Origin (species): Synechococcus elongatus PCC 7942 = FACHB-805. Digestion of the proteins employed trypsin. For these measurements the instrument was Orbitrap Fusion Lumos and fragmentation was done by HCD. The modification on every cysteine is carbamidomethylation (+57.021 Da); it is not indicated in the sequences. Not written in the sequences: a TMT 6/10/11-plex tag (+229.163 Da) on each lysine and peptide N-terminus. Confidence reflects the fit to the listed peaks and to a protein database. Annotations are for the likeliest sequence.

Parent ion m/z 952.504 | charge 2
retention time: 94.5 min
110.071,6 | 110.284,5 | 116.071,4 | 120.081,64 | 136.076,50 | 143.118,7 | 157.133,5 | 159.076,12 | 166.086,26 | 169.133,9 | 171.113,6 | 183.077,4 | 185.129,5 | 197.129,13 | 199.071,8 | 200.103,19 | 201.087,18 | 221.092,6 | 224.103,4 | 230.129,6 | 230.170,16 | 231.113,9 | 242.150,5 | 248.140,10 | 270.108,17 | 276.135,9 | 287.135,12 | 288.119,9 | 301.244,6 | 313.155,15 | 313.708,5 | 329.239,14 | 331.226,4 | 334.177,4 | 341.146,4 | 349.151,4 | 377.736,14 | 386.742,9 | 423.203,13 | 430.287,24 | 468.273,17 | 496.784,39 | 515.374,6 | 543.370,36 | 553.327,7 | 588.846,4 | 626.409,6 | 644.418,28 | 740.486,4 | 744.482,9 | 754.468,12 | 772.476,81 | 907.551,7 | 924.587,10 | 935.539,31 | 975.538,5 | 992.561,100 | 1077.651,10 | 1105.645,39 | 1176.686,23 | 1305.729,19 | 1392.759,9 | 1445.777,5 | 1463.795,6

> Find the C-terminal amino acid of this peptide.
Phenylalanine [F].

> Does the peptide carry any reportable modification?
No reportable modification.

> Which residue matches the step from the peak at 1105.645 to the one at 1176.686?
Observed difference: 71.041. Matching residue: alanine (A). Residue mass: 71.037.

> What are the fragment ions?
[(992.561, "b7"), (772.476, "b5"), (120.081, "Imm-F"), (136.076, "Imm-Y"), (1105.645, "b8"), (543.370, "b3"), (935.539, "b6"), (644.418, "b4"), (166.086, "y1"), (430.287, "b2"), (1176.686, "b9"), (200.103, "internal-AQ"), (1305.729, "b10"), (201.087, "internal-AE"), (270.108, "internal-AES-H2O"), (230.170, "cleaved tag"), (313.155, "y2"), (329.239, "b1"), (423.203, "y3-H2O"), (287.135, "internal-SAQ"), (159.076, "internal-SA"), (754.468, "b5-H2O"), (1077.651, "a8"), (248.140, "internal-QF-CO"), (288.119, "internal-AES"), (744.482, "a5"), (276.135, "internal-QF"), (1392.759, "b11"), (143.118, "internal-GL-CO"), (907.551, "a6"), (301.244, "a1"), (171.113, "internal-GL"), (221.092, "internal-YG"), (515.374, "a3"), (1463.795, "b12"), (626.409, "b4-H2O"), (975.538, "b7-NH3"), (1445.777, "b12-H2O"), (185.129, "internal-LA"), (157.133, "internal-LA-CO"), (242.150, "internal-GLA"), (349.151, "internal-QYG"), (334.177, "internal-YGL"), (183.077, "internal-AE-H2O")]

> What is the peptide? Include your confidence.
VTITQYGLAESAQFF [very strong]

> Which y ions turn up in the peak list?
y1 and y2.